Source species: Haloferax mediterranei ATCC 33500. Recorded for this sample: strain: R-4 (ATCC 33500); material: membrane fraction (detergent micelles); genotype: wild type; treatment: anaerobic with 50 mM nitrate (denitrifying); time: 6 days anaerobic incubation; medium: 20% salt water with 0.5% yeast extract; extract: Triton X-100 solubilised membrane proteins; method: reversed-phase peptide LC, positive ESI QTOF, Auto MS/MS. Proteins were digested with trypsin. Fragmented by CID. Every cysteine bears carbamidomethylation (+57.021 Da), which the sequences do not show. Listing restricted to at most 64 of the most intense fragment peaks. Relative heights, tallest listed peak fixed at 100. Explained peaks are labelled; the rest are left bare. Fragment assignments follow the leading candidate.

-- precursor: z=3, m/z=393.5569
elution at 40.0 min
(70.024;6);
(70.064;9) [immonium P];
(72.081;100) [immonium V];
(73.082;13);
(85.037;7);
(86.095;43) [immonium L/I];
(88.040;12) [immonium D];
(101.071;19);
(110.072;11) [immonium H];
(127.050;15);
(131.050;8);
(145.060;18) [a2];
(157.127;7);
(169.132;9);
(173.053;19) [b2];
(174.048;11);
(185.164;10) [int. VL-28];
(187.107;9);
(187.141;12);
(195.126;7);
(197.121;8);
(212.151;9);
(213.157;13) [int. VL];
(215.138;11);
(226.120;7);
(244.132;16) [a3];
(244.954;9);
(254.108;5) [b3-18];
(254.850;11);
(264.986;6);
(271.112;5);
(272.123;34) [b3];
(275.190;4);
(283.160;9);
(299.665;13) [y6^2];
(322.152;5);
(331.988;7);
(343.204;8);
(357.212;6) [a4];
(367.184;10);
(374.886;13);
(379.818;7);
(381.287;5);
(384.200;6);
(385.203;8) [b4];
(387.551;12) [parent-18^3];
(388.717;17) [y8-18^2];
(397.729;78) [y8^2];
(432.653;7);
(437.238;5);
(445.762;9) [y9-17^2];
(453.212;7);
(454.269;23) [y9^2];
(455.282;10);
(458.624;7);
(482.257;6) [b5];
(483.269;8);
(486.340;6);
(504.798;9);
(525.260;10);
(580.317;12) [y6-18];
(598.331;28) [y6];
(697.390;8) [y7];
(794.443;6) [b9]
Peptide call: GDVLPVGGVTHK, probable, 90%
Modifications: none | Chemical formula: C52H87N15O16 | Matched intensity: 61% | Bond coverage: 6 of 11 | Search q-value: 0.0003 | From protein: Archaeal Lon protease (lonB, I3R2K5) | Measured neutral mass: 1177.649 Da | Stretches of unproven order: G1-D2, G7-V9, T10-K12